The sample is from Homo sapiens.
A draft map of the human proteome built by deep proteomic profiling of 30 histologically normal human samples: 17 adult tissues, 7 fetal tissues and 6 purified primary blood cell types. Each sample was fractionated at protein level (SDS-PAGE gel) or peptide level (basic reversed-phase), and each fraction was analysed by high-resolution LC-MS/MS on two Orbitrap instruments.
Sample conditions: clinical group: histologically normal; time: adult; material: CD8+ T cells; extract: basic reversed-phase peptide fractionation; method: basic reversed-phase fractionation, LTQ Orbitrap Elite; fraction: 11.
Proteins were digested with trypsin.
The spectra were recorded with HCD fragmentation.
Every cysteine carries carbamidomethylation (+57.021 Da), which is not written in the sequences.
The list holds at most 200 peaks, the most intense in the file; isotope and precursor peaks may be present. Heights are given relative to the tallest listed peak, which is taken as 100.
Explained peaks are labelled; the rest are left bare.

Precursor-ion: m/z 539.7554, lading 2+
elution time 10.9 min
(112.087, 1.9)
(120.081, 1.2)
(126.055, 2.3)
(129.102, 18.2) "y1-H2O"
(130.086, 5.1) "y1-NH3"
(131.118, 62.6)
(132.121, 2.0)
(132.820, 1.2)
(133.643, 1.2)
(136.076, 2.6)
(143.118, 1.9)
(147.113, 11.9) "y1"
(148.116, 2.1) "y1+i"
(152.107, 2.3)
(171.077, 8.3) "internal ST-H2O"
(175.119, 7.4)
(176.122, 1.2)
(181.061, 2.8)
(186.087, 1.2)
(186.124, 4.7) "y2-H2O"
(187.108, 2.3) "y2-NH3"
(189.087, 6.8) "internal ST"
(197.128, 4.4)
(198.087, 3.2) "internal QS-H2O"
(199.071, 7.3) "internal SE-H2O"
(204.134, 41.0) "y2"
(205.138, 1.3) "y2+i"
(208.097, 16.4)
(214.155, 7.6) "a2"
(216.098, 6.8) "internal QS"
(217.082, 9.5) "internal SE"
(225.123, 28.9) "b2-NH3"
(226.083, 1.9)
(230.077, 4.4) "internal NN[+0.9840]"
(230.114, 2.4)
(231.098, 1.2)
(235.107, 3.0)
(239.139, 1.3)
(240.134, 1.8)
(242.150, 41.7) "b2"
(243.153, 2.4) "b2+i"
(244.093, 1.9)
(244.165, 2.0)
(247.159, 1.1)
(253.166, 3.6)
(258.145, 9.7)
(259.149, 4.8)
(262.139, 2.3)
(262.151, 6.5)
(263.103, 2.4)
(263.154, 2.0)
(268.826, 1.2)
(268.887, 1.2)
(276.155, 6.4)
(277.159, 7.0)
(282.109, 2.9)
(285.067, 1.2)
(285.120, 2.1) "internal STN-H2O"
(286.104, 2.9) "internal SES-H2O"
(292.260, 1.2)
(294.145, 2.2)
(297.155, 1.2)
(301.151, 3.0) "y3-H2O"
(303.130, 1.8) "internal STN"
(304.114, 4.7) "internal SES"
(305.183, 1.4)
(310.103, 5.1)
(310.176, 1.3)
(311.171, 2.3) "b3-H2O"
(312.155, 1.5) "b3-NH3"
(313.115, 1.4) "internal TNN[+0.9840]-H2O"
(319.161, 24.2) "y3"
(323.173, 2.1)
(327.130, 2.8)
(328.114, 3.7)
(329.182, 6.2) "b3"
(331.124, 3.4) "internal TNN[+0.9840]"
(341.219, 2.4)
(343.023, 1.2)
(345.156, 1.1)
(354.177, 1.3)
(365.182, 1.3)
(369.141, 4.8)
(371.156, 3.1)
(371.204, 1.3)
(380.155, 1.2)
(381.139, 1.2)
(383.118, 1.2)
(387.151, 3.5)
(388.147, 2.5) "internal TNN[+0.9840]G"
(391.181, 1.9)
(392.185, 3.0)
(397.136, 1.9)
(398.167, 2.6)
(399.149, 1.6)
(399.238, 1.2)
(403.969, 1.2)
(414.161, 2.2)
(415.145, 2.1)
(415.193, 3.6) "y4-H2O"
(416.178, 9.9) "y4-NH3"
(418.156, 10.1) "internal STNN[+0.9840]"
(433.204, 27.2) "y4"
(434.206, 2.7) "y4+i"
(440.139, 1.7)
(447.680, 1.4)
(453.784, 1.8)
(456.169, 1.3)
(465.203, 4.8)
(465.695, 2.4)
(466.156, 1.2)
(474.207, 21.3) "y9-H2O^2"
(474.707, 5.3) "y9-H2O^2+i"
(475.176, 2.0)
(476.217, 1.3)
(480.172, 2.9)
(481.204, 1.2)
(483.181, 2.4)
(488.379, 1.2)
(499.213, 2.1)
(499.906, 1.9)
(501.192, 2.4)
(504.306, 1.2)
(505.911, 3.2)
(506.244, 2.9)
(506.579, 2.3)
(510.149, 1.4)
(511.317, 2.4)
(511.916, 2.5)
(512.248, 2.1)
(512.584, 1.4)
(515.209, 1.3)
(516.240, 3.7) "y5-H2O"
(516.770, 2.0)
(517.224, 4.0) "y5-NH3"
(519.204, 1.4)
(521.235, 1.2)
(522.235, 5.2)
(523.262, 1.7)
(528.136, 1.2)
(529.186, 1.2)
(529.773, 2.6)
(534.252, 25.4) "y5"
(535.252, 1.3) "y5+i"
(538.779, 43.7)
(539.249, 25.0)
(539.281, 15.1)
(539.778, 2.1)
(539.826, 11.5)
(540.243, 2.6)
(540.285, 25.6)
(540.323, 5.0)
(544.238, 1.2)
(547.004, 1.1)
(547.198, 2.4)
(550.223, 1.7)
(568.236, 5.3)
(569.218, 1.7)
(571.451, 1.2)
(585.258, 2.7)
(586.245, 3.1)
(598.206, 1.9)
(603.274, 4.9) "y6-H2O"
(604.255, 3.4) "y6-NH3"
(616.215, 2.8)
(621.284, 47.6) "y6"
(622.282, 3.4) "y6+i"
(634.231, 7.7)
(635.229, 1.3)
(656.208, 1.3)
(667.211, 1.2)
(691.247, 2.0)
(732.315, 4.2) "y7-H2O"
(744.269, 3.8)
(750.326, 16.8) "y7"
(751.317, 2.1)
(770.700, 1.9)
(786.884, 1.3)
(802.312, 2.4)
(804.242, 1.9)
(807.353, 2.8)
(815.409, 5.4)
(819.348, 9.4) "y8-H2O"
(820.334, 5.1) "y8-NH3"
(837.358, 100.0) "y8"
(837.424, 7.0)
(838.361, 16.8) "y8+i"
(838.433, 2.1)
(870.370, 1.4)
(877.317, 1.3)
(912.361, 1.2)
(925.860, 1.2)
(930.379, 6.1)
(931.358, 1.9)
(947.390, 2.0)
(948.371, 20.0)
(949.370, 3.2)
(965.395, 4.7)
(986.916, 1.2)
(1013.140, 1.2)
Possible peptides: {"LQSESTNN[+0.9840]GK": "almost certain, 99%"}
Calculated monoisotopic mass: 1077.4938 Da; Protein: Exosome RNA helicase MTR4 (MTREX, P42285); Position in protein: 52-61; Stretches of unproven order: L1-Q2